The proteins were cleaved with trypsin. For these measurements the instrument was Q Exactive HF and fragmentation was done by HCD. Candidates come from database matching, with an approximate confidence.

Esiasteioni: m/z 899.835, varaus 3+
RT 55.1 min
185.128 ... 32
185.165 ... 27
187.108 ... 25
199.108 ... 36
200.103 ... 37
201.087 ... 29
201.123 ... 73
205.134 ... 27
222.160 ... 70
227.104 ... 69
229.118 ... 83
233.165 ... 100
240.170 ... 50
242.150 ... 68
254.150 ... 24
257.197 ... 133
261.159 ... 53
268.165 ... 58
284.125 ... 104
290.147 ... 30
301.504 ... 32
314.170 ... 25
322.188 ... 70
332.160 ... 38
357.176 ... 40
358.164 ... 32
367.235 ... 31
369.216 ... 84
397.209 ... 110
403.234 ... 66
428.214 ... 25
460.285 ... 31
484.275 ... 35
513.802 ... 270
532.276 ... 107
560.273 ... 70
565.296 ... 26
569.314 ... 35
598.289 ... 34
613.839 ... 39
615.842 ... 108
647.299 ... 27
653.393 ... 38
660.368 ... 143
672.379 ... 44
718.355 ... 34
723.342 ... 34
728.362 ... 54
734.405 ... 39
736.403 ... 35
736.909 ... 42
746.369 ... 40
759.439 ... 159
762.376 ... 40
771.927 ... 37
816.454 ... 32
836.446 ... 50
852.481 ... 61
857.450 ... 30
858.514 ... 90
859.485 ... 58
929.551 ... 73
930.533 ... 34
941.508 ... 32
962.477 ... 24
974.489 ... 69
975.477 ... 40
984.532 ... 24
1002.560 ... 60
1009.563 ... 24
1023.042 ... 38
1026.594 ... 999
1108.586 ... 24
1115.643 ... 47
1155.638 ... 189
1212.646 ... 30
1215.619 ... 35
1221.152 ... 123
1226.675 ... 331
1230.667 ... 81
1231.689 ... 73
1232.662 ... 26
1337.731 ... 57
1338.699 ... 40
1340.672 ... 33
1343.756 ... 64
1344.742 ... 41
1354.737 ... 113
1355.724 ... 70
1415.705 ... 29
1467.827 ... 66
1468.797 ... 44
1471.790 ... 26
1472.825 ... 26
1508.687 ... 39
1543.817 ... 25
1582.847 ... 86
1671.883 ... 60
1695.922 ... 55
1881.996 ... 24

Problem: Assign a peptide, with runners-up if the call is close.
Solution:
* KKPEGIYSVIDLQAEPAVVKELDR	confident

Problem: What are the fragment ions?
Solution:
int(SV): 187.108
int(PE-CO): 199.108
int(QA): 200.103
int(AE): 201.087
int(ID-CO): 201.123
int(PE): 227.104
int(ID): 229.118
b2-NH3: 240.170
b4^2+: 242.150
b2: 257.197
int(PAV): 268.165
int(PEG): 284.125
y2: 290.147
int(DLQ): 357.176
int(PAVV): 367.235
int(PEGI): 397.209
y3: 403.234
int(DLQA): 428.214
y9^2+: 513.802
y4: 532.276
int(PEGIY): 560.273
y10-H2O^2+: 569.314
y11^2+: 613.839
b11^2+: 615.842
int(PEGIYS): 647.299
b6: 653.393
y5: 660.368
b12^2+: 672.379
y13^2+: 734.405
b13^2+: 736.403
b13^2+ 13C: 736.909
y6: 759.439
b14^2+: 771.927
b7: 816.454
b15^2+: 836.446
y7: 858.514
y8: 929.551
y17^2+: 941.508
b9-H2O: 984.532
b9: 1002.560
y9-NH3: 1009.563
y18^2+: 1023.042
y9: 1026.594
b10: 1115.643
y10: 1155.638
b11-H2O: 1212.646
y22^2+: 1221.152
y11: 1226.675
b11: 1230.667
y12-NH3: 1337.731
b12: 1343.756
y12: 1354.737
y13: 1467.827
b13: 1471.790
y14: 1582.847
b15: 1671.883
y15: 1695.922
y17: 1881.996

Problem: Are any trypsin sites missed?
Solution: The number of missed sites is 2: after K1 and K20.

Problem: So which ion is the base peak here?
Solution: You are looking at y9 at m/z 1026.594, which corresponds to the last 9 residues (PAVVKELDR), charge 1+.